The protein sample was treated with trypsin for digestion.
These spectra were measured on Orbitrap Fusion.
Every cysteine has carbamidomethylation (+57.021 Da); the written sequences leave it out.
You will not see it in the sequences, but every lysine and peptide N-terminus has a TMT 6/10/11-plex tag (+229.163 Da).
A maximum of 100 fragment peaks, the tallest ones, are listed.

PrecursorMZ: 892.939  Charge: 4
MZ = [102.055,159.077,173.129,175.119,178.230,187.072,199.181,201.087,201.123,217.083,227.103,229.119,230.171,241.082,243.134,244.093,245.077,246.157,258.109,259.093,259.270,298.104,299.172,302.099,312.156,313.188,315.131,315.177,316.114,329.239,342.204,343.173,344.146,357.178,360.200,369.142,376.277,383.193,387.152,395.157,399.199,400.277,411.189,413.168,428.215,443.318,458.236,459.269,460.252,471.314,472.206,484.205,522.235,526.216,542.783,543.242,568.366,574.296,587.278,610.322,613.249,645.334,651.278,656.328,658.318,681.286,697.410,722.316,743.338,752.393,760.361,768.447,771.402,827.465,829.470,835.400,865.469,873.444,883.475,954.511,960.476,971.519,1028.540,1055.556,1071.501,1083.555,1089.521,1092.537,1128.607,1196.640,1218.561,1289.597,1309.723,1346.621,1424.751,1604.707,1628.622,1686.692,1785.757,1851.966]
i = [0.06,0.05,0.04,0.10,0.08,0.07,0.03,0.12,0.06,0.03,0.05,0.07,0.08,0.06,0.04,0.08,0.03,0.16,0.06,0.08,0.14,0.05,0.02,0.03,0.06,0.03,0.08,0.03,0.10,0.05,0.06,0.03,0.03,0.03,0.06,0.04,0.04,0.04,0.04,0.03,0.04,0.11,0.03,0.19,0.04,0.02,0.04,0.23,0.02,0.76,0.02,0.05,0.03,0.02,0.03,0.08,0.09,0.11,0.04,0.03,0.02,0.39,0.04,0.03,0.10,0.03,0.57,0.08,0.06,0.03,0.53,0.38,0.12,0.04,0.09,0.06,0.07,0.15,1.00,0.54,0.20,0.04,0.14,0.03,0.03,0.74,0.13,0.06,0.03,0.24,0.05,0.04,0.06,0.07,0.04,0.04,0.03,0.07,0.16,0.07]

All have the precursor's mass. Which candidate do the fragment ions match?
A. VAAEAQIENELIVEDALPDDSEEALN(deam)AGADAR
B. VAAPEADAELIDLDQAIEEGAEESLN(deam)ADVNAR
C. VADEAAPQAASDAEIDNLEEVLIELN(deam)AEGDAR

Answer: B
Matched b and y ions by option: 5 for A, 27 for B and 5 for C.

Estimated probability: 99%
Marked peaks: immonium E = 102.06; internal-AD-CO = 159.08; internal-SL-CO = 173.13; y1 = 175.12; internal-AD = 187.07; internal-EA = 201.09; internal-SL = 201.12; internal-ES = 217.08; internal-PE = 227.10; internal-ID = 229.12; cleaved tag = 230.17; internal-EE-H2O = 241.08; internal-EL = 243.13; internal-DQ = 244.09; y2 = 246.16; internal-ADA = 258.11; internal-EE = 259.09; internal-EAD-H2O = 298.10; internal-N(deam)AD = 302.10; internal-QAI = 313.19; internal-DQA = 315.13; internal-EAD = 316.11; b1 = 329.24; internal-LID = 342.20; y3-NH3 = 343.17; internal-DLD = 344.15; internal-LDQ = 357.18; y3 = 360.20; internal-EADA = 387.15; b2 = 400.28; internal-PEAD = 413.17; internal-LDQA = 428.22; a3 = 443.32; y4 = 459.27; b3 = 471.31; internal-DLDQ = 472.21; internal-PEADA = 484.21; b4 = 568.37; y5 = 574.30; internal-PEADAE = 613.25; y6 = 645.33; b5 = 697.41; y7-NH3 = 743.34; y7 = 760.36; b6 = 768.45; b7-H2O = 865.47; y8 = 873.44; b7 = 883.48; b8 = 954.51; y9 = 960.48; a9 = 1055.56; y10-H2O = 1071.50; b9 = 1083.56; y10 = 1089.52; b10 = 1196.64; y11 = 1218.56; y12 = 1289.60; b11 = 1309.72; y13 = 1346.62; b12 = 1424.75; y15 = 1604.71; b16 = 1851.97